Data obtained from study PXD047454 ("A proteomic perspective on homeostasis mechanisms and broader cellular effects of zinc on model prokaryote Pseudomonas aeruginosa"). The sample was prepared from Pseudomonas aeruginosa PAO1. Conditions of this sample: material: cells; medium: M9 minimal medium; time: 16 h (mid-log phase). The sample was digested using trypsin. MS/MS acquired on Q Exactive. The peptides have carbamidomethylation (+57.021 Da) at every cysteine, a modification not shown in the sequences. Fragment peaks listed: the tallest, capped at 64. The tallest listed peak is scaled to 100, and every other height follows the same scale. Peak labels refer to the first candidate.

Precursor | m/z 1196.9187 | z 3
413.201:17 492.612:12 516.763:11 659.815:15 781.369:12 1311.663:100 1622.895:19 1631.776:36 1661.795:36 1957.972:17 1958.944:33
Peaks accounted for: 413.201 (int(PSLD)), 659.815 (b13 2+), 1311.663 (y12), 1631.776 (b16), 1957.972 (y18)
Proposed sequence: HAHFVLDGSGPAELEAPSLDAYPEIVWEAGPSAR - tentative
Precursor neutral mass: 3587.734 Da